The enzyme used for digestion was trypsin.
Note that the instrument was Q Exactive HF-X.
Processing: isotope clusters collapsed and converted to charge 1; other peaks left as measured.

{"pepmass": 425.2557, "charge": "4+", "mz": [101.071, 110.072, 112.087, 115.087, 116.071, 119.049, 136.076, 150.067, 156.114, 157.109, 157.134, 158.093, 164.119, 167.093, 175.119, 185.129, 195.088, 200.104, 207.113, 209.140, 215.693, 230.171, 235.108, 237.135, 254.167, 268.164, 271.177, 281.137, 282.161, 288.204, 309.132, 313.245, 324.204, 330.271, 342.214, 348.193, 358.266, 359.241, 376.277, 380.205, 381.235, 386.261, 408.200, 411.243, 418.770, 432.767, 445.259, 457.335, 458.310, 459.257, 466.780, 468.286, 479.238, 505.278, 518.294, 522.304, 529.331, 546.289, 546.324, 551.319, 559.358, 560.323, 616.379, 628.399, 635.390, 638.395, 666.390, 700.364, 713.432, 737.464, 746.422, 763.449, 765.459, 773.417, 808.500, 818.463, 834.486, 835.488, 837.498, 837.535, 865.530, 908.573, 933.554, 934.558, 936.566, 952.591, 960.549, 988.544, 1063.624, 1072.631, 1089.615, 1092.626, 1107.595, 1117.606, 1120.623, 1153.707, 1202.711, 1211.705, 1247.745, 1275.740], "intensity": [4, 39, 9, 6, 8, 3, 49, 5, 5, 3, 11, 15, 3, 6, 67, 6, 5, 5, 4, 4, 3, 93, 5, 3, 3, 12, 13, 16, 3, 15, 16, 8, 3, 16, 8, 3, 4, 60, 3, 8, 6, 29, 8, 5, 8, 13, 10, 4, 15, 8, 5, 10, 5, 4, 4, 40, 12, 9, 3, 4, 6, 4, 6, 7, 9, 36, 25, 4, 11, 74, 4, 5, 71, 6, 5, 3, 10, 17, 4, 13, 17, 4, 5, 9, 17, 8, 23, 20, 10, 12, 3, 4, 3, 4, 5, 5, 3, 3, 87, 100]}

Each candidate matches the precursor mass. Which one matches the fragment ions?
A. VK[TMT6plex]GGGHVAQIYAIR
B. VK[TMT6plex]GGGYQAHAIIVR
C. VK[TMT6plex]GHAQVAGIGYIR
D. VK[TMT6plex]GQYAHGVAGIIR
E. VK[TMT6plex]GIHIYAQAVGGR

A (VK[TMT6plex]GGGHVAQIYAIR). Looking at matched b and y ions, we get 14 for A, 3 for B, 4 for C, 4 for D and 2 for E.

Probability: 0.99
Assigned peaks: 101.071 Q immonium, 110.072 H immonium, 112.087 R-NH3 immonium, 136.076 Y immonium, 157.109 y1-H2O, 158.093 y1-NH3, 175.119 y1, 230.171 whole tag, 271.177 y2-NH3, 288.204 y2, 309.132 int GGGH, 342.214 y3-NH3, 348.193 int IYA, 359.241 y3, 432.767 b7 2+, 457.335 b2, 468.286 b8 2+, 505.278 y4-NH3, 522.304 y4, 529.331 int K[TMT6plex]GGG, 628.399 b5, 635.390 y5, 737.464 a6, 746.422 y6-NH3, 763.449 y6, 765.459 b6, 834.486 y7, 933.554 y8, 1063.624 b9